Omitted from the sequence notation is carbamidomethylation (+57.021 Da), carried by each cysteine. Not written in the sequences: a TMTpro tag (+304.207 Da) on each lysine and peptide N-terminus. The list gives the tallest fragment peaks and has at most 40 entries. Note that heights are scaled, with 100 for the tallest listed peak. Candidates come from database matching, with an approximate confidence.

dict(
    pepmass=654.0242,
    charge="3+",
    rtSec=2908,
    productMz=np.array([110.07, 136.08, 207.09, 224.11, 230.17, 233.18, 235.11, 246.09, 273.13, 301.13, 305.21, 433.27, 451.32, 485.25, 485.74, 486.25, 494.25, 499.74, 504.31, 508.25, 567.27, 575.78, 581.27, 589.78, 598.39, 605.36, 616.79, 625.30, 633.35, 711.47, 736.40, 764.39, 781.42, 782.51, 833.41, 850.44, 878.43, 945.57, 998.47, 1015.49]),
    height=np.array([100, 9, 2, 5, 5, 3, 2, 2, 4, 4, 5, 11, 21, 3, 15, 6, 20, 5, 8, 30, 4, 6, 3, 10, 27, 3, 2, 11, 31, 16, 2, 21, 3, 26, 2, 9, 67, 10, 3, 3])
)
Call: QAEMNHYALFK [99%]
Calculated monoisotopic mass: 1959.0533 Da | Species: Homo sapiens
Ion assignments: Imm-H (110.07), b5 (878.43), b3 (633.35), b6++ (508.25), y2 (598.39), y4 (782.51), b4 (764.39), y1 (451.32), y3 (711.47), b8++ (625.30), b1 (433.27), b7++ (589.78), y5 (945.57), a5 (850.44), Imm-Y (136.08), b2 (504.31), b6-NH3++ (499.74), cleaved tag (305.21), internal HY (301.13), internal HY-CO (273.13), b7-NH3++ (581.27), b6-NH3 (998.47), internal HYAL (485.25), a3 (605.36), b6 (1015.49), internal MN (246.09), internal YA (235.11), b8-NH3++ (616.79), a4 (736.40)

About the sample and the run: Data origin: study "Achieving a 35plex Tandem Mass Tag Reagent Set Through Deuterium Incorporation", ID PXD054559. This sample is of Homo sapiens origin. Recorded for this sample: material: cells. The protein sample was treated with trypsin for digestion. Precursors were fragmented using HCD.